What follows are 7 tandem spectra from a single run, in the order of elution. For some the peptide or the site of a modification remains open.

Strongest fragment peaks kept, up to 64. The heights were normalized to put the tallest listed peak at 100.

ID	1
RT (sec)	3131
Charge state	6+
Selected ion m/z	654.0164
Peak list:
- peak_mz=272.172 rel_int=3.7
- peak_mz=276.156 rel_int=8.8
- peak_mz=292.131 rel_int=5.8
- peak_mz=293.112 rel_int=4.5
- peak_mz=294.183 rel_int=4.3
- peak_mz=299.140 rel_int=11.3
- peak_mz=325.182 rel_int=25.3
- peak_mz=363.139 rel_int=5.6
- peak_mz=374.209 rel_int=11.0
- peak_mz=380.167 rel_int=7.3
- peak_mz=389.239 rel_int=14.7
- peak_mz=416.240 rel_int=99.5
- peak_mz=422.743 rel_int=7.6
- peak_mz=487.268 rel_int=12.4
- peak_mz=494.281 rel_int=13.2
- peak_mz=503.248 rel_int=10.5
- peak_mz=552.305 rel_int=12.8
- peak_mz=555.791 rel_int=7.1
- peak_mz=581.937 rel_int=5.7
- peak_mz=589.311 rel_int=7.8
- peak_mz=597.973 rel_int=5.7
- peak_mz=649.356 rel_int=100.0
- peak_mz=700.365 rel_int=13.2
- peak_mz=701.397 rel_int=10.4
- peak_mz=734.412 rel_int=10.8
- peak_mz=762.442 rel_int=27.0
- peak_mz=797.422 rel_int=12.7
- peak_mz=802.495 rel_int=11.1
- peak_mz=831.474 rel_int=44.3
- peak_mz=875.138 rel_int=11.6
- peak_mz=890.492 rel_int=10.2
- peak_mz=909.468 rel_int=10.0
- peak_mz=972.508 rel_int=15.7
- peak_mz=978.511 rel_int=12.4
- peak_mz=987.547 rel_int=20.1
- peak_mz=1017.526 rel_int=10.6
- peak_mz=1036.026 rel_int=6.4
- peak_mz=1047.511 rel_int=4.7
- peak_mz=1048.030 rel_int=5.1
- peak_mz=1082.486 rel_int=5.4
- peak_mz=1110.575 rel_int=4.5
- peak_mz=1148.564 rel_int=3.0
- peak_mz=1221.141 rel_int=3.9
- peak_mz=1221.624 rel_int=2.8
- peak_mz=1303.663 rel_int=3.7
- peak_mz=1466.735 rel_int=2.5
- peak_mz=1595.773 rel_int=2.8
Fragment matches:
y2: 276.16
int(YE): 293.11
y5^2: 325.18
b3-NH3: 363.14
int(LPY): 374.21
b3: 380.17
y3: 389.24
b7-H2O^2: 422.74
y8^2: 494.28
int(PYIE): 503.25
y4: 552.31
b5-NH3: 589.31
y5: 649.36
y6: 762.44
y7: 890.49
y8: 987.55
Matches:
* QNHILKQPALGHPGQRPDKEPNLAYEPQLPYIEK (prob. 0.60)
* anything else (prob. 0.40)
Observed mass: 3918.055 Da

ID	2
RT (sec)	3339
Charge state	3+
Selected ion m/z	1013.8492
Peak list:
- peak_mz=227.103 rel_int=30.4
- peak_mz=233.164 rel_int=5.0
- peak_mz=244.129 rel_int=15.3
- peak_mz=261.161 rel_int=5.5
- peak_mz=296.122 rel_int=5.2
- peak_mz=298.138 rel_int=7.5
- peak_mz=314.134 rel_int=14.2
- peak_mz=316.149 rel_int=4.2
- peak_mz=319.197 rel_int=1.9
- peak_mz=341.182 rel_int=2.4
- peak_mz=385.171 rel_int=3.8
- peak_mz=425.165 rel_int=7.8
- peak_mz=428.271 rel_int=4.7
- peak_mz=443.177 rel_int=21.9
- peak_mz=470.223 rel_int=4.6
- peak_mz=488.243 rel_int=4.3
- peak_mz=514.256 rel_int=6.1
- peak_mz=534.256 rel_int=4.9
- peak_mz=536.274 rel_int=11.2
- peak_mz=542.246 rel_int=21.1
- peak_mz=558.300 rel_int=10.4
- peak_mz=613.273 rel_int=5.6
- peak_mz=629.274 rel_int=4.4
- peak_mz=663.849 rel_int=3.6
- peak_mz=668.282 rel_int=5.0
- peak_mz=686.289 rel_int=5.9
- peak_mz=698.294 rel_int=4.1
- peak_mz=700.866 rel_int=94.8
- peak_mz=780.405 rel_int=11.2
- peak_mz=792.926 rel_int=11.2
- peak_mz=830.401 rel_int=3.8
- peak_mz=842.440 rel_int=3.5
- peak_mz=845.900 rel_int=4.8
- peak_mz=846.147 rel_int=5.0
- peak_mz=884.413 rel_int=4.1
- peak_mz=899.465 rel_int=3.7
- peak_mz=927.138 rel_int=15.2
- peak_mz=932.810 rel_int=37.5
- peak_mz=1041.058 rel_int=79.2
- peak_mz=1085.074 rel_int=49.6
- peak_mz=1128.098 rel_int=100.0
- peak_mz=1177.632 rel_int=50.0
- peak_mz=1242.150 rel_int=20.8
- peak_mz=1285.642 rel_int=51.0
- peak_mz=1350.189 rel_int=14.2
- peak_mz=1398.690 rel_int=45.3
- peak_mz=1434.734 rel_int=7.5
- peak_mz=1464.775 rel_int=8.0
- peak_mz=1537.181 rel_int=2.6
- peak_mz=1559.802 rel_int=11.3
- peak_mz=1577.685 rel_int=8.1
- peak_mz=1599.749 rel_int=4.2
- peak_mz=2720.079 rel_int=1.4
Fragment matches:
int(PE): 227.10
b3: 244.13
int(PES-H2O): 296.12
int(APE): 298.14
int(PES): 314.13
int(SEV): 316.15
b4: 341.18
int(APES): 385.17
int(PESE): 443.18
b5: 470.22
int(PESEV): 542.25
y10^2: 558.30
int(PESEVS): 629.27
b7-H2O: 668.28
b7: 686.29
y13^2: 700.87
y15^2: 792.93
y17^2: 899.47
y27^3: 932.81
y20^2: 1041.06
y22^2: 1128.10
y23^2: 1177.63
y24^2: 1242.15
y25^2: 1285.64
y26^2: 1350.19
y27^2: 1398.69
Matches:
* TAAPESEVSSPVSNVAIPSTPQSTGVNTRR (prob. 0.90)
Modified residues: none
Formula: C126H211N39O48
Monoisotopic mass: 3038.5269 Da
Intensity explained: 76%
Organism: Mus musculus
Observed mass: 3038.526 Da

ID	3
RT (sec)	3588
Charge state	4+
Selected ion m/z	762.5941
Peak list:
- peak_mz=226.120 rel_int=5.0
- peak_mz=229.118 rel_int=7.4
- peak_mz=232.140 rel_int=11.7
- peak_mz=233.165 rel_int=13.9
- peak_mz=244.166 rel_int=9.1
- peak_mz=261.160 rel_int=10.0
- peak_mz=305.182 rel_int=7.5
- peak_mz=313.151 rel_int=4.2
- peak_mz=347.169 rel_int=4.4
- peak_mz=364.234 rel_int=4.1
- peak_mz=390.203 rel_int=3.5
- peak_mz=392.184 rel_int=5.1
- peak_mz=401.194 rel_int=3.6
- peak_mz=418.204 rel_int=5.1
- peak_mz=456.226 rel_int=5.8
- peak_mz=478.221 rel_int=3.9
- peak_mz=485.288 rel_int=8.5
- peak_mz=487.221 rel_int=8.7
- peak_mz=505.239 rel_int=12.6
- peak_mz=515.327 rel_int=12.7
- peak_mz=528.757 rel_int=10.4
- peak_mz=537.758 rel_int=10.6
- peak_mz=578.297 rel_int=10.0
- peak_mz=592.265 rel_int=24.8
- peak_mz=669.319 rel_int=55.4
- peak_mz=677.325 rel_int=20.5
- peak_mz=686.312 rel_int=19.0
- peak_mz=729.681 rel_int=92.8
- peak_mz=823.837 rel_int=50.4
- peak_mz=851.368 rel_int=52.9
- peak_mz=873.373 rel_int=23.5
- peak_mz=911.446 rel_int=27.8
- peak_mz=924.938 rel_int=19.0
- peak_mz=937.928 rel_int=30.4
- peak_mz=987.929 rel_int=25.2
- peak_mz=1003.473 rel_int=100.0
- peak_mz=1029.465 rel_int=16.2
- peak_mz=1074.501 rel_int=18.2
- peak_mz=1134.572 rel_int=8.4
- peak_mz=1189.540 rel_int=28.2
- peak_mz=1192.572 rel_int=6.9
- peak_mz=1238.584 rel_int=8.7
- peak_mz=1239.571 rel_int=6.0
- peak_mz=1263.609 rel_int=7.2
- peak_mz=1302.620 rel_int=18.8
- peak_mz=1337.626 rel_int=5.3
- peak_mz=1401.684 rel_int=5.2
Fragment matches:
y3: 305.18
int(LDY): 392.18
b8^2: 401.19
y8^2: 456.23
b10^2: 487.22
y9-H2O^2: 528.76
y9^2: 537.76
b15^2: 823.84
b16^2: 873.37
y8: 911.45
y9: 1074.50
y10: 1189.54
y11: 1302.62
y12: 1401.68
Matches:
* GSEKGRADGDWDDQEVLDYFSDKESAK (prob. 0.90)
Modified residues: none
Formula: C129H191N35O51
Monoisotopic mass: 3046.3428 Da
Intensity explained: 26%
Organism: Mus musculus
Observed mass: 3046.347 Da

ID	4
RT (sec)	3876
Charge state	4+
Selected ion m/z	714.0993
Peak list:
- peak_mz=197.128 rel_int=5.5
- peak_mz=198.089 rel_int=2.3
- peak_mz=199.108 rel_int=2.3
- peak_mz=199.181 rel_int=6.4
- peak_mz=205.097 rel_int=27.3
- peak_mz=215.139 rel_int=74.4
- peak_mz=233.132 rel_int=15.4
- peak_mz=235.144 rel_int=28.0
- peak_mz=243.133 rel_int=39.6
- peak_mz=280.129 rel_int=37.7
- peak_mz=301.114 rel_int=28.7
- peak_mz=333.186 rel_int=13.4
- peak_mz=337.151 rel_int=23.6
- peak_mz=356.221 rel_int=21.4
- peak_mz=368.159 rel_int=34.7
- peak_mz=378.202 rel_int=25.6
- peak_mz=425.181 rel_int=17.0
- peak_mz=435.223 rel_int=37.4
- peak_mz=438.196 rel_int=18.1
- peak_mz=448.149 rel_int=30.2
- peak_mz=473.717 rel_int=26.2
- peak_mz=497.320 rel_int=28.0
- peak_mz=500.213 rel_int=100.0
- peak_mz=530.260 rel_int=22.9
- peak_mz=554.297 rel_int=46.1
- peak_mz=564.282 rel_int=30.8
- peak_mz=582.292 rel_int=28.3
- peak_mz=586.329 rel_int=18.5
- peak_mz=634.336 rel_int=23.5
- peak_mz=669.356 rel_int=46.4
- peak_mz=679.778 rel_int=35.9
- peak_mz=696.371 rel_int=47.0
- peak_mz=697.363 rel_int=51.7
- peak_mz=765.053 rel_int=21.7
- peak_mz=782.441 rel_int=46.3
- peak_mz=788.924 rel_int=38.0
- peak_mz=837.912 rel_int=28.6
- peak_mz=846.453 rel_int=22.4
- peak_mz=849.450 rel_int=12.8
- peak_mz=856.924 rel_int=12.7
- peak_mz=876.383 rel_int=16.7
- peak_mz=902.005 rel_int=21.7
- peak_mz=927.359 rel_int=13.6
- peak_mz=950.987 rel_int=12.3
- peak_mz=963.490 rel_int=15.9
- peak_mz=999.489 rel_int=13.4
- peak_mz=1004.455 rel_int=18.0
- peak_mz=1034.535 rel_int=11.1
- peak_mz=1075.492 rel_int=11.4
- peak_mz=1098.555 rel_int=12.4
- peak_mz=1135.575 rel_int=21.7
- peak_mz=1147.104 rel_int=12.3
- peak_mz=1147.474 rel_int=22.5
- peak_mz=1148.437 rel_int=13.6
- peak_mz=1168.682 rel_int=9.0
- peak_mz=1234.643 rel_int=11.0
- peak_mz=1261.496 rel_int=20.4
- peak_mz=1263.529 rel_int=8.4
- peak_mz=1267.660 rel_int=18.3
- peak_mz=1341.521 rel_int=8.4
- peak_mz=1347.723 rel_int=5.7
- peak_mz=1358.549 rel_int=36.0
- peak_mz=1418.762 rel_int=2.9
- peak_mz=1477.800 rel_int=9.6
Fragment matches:
b3: 301.11
b4: 448.15
y21^3: 765.05
y7: 849.45
y8: 963.49
y9: 1034.54
y20^2: 1098.56
y10: 1135.58
y11: 1234.64
y12: 1347.72
y13: 1418.76
Matches:
* DGQM(+15.99)LPGEDEPLHALVTANTMENVKK (prob. 0.90)
Modified residues: oxidation on M4
Formula: C120H197N33O43S2
Monoisotopic mass: 2852.3684 Da
Intensity explained: 11%
Organism: Mus musculus
Observed mass: 2852.368 Da

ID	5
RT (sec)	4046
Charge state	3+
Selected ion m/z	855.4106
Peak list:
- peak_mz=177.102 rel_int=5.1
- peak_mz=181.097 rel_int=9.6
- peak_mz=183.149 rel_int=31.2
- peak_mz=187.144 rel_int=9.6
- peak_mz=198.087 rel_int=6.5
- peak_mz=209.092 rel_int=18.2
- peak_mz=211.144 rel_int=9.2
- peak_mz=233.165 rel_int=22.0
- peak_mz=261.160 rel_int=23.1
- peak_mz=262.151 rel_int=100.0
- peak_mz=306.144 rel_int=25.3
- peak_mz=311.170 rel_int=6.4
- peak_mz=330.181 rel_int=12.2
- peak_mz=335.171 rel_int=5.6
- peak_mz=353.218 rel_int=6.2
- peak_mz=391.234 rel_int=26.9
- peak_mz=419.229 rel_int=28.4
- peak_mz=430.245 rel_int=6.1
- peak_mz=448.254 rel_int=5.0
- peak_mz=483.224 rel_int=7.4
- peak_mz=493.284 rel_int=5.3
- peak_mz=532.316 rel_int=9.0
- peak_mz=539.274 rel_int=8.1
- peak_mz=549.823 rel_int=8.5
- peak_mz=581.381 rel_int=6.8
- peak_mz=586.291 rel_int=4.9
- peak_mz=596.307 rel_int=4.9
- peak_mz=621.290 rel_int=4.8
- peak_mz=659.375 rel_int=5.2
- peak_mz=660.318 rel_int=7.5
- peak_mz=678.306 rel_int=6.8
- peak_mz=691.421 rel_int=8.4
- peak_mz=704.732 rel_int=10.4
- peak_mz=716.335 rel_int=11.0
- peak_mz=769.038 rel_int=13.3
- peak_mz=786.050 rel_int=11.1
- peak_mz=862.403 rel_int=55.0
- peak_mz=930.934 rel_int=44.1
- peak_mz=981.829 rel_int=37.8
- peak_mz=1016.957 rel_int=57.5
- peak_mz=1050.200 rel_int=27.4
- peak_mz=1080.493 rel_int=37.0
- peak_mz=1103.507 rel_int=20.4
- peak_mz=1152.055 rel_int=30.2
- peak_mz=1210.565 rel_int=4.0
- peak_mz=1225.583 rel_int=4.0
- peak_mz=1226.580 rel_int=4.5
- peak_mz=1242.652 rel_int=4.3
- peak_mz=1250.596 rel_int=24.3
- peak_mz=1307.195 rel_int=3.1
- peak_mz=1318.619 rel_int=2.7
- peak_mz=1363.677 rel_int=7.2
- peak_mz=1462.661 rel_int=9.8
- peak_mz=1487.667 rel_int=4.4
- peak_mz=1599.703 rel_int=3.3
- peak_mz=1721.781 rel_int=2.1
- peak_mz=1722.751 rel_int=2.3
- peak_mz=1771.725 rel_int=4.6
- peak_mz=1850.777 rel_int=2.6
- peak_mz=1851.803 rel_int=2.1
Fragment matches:
a2: 181.10
int(PL-CO): 183.15
b2: 209.09
int(PL): 211.14
y2: 262.15
b3: 306.14
a4: 391.23
b4: 419.23
b5: 532.32
y10^2: 539.27
y22^3: 786.05
y16^2: 862.40
y17^2: 930.93
y19^2: 1016.96
b14: 1487.67
Matches:
* (-17.03)-QPPLLGDHPAEYGEGRGFPSVDSR (prob. 0.90)
Modified residues: cyclisation to pyroglutamate on the N-terminus
Formula: C113H166N32O37
Monoisotopic mass: 2563.2092 Da
Intensity explained: 50%
Organism: Mus musculus
Observed mass: 2563.210 Da

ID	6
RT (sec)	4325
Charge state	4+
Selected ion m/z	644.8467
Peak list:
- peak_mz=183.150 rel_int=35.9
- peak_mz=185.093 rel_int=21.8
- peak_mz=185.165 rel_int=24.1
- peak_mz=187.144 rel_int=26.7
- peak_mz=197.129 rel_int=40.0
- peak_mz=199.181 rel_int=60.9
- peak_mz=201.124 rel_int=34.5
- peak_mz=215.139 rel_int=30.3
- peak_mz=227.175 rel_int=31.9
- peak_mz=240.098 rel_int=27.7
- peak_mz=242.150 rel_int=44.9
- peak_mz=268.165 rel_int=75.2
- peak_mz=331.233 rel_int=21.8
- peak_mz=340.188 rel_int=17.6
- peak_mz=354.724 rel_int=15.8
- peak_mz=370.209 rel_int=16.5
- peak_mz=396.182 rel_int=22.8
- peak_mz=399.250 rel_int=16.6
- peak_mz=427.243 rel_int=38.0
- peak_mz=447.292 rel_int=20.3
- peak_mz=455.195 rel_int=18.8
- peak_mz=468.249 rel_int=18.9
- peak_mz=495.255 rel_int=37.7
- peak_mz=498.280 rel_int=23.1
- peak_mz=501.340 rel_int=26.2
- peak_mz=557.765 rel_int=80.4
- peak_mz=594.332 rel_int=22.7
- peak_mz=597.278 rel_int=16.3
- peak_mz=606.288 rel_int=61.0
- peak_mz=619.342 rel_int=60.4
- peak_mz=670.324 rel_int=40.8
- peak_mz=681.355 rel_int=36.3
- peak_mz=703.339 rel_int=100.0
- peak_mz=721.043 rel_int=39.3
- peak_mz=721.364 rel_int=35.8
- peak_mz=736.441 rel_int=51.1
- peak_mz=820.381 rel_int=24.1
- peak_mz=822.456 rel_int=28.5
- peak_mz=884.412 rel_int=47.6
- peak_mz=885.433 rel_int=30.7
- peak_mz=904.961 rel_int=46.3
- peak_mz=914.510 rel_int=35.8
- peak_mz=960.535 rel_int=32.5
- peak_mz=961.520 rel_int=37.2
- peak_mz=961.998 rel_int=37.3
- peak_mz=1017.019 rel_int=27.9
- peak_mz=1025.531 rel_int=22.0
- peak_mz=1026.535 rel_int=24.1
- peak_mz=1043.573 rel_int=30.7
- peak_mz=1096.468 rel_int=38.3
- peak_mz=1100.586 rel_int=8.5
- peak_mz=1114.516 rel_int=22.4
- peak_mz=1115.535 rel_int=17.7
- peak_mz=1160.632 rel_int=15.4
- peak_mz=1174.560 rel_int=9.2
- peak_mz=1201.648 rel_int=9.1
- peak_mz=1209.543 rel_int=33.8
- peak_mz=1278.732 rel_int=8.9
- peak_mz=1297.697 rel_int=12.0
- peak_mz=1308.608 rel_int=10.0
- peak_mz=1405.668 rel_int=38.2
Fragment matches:
b3-H2O: 268.17
y4: 447.29
y6: 619.34
y16^2: 904.96
y9: 960.54
y18-NH3^2: 1017.02
y18^2: 1025.53
y12: 1297.70
Matches:
* ATILQQLGWMHHTVDLLGDKATK (prob. 0.90)
Modified residues: none
Formula: C115H186N32O33S
Monoisotopic mass: 2575.3581 Da
Intensity explained: 15%
Organism: Mus musculus
Observed mass: 2575.358 Da

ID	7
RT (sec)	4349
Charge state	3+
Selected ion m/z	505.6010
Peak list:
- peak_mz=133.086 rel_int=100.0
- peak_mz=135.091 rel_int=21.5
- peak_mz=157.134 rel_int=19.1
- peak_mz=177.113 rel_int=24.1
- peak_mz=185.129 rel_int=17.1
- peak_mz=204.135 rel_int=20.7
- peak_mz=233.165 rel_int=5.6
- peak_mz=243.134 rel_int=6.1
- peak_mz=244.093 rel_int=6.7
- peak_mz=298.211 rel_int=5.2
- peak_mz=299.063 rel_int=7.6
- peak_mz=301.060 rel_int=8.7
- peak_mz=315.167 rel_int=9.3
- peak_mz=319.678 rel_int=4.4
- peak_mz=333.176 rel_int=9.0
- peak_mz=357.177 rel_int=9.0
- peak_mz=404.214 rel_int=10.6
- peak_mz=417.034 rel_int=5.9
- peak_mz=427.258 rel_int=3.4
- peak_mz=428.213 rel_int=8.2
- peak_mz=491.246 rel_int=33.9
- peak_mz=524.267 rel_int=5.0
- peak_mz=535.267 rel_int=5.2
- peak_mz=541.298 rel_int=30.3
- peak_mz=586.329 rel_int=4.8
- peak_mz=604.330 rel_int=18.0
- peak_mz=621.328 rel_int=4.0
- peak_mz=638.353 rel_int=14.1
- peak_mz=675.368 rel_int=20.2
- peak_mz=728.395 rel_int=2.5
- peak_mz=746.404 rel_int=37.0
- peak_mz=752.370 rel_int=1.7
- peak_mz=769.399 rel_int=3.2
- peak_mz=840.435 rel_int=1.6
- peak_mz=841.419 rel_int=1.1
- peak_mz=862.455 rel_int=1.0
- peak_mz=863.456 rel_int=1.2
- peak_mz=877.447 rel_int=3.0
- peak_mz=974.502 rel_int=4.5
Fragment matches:
a2: 157.13
b2: 185.13
y2: 204.14
int(IE): 243.13
int(EN): 244.09
b3: 298.21
y3-H2O: 315.17
y3: 333.18
int(IEN): 357.18
y4: 404.21
b4: 427.26
int(AIEN): 428.21
y5: 491.25
b5-NH3: 524.27
b5: 541.30
y6: 604.33
b6-NH3: 621.33
b6: 638.35
y7: 675.37
y8-H2O: 728.40
y8: 746.40
b7-NH3: 752.37
b7: 769.40
b8: 840.44
y9: 877.45
y10: 974.50
Matches:
* LAIENPMAALSAEGK (prob. 0.99)
Modified residues: none
Formula: C65H111N17O22S
Monoisotopic mass: 1513.7810 Da
Intensity explained: 61%
Organism: Mus musculus
Observed mass: 1513.781 Da

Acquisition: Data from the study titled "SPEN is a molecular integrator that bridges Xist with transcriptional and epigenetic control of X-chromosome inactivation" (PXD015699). Organism(s): Mus musculus. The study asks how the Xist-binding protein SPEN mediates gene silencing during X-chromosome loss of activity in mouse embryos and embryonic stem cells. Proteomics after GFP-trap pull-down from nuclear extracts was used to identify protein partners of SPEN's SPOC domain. The sample: material: nuclear extract; extract: GFP-trap immunoprecipitate. For digestion, trypsin was used. Setup: Q Exactive HF-X, HCD.